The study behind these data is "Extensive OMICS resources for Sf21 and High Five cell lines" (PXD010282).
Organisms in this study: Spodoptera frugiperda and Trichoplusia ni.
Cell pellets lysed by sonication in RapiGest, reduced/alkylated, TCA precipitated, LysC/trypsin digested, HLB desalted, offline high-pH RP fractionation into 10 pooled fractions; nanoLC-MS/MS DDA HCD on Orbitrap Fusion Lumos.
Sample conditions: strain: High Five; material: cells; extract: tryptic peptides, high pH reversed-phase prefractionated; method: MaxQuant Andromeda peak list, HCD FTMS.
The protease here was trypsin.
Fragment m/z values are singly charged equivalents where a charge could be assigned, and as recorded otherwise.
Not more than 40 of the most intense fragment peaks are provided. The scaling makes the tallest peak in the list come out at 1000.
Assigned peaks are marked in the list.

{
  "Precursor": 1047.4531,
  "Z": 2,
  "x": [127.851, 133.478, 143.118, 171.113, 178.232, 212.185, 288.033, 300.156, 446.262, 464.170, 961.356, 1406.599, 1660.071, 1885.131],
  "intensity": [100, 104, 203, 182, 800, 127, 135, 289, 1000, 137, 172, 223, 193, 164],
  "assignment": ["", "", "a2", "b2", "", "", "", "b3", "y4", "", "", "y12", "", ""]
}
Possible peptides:
1) AVEASTETDDEQENEPTTK 0.60
Observed mass: 2092.892 Da